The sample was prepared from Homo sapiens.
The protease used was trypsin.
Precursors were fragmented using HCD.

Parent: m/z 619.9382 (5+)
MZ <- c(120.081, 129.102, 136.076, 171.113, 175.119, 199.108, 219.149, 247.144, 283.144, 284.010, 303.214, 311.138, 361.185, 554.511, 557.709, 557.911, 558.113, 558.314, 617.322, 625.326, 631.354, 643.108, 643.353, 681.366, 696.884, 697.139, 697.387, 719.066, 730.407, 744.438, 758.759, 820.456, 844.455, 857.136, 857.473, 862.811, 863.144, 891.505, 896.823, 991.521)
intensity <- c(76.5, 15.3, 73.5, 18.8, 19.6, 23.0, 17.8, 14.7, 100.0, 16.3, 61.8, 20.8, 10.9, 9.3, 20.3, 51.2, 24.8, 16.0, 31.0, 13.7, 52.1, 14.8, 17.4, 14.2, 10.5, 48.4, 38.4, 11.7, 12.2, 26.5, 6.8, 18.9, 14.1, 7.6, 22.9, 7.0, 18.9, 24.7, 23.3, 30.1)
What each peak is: 120.081 = Imm-F, 136.076 = Imm-Y, 171.113 = int. LG, 175.119 = y1, 199.108 = int. PT, 283.144 = a2, 303.214 = y2, 311.138 = b2, 557.709 = y24^5, 557.911 = y24^5+i, 558.113 = y24^5+2i, 558.314 = y10-NH3^2, 625.326 = int. PTQALN, 631.354 = y6, 744.438 = y7, 758.759 = y19^3, 862.811 = y22^3, 863.144 = y22^3+i, 891.505 = y8
Best match: YFPTQALNFAFKDKYKQIFLGGVDKR picked at isotope +1 90%
Explained intensity: 62%; Measured neutral mass: 3094.655 Da (M+1 peak)